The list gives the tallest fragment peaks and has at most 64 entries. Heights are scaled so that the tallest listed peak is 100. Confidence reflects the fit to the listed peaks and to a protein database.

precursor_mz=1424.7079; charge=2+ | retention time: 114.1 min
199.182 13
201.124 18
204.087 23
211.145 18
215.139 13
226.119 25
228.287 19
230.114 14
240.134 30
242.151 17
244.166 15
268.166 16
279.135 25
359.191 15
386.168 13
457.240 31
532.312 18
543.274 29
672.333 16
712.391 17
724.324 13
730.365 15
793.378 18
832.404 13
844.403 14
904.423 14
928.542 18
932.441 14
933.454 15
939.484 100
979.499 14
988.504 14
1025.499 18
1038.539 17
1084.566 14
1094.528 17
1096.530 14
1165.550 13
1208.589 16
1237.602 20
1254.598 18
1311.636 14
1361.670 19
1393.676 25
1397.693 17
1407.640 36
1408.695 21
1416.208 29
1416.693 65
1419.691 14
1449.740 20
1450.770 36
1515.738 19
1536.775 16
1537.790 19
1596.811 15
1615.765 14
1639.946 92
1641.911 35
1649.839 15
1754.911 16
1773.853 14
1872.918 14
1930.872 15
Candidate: NYFAEVEQIAFSPSNLVPGIEPSPDK (90%)
PTMs: none; Formula: C130H194N30O42; Precursor error: +1.6 ppm; Share of listed intensity explained: 25%; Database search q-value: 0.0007; Order taken from the database: N1-V6, E7-I9, P13-L16, P18-I20, P22-S23, P24-K26
Peak identities: {"int. PGI": 268.166, "y3": 359.191, "int. SPSN": 386.168, "y5": 543.274, "y6": 672.333, "b6": 724.324, "y9": 939.484, "y10": 1038.539, "b9": 1094.528, "b10": 1165.550, "p-NH3^2": 1416.208, "y14": 1449.740, "y15": 1536.775, "y15+i": 1537.790, "y17": 1754.911}

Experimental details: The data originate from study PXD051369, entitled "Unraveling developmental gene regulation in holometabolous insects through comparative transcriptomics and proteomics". organism=Bombyx mori. enzyme=trypsin. The instrument was Orbitrap Exploris 480, and the fragmentation method was HCD.